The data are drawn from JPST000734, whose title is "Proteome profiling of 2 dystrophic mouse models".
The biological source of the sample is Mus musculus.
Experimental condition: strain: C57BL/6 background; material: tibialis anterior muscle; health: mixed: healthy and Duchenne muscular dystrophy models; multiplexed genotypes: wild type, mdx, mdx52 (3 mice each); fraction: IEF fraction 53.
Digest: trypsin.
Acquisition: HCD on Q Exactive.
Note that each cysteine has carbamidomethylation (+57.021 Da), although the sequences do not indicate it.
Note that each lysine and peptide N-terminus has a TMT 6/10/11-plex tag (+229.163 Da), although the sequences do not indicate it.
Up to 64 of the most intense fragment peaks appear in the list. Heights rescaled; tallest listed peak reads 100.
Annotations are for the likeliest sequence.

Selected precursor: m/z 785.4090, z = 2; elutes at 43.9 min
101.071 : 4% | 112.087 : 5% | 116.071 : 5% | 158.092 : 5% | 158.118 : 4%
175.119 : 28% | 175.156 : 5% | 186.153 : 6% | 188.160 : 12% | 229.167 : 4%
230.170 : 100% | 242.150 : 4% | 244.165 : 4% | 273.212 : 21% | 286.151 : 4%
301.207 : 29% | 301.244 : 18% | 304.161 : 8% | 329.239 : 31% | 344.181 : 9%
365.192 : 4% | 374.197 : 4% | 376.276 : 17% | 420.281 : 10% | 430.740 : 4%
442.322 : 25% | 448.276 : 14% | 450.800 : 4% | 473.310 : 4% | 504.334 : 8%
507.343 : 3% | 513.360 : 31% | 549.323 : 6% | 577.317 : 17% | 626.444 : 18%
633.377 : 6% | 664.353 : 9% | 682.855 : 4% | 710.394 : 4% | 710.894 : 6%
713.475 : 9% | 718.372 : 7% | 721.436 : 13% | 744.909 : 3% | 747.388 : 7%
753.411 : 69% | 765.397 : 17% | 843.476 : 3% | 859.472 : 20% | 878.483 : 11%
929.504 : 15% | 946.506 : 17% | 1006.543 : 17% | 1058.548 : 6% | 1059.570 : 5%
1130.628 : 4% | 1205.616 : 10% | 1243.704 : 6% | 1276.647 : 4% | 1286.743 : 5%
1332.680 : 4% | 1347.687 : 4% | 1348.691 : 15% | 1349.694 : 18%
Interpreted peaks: imm(Q) 101.071; imm(R-17) 112.087; y1-17 158.092; y1 175.119; tag ion 230.170; a1 273.212; y2-18 286.151; b1 301.207; y2 304.161; a2 420.281; b2 448.276; a3 549.323; b3 577.317; b4 664.353; b5-18 747.388; prec-64^2 753.411; b5 765.397; b6 878.483; y8-64 929.504; b7 1006.543; y9-64 1058.548; y10-64 1205.616
Top candidate: AFESTLQLM(+15.99)ER
Est. probability: 99%
Molecular formula: C65[13C]4H113N16[15N]O22S
Precursor mass error: -2.3 ppm
Matched intensity: 52%
Cleavages seen: 9 of 10
From protein: Elongator complex protein 1 (Elp1, Q7TT37)
Protein positions: 1259-1269
Observed mass: 1568.803 Da
Residues the ladder does not order: L8-M9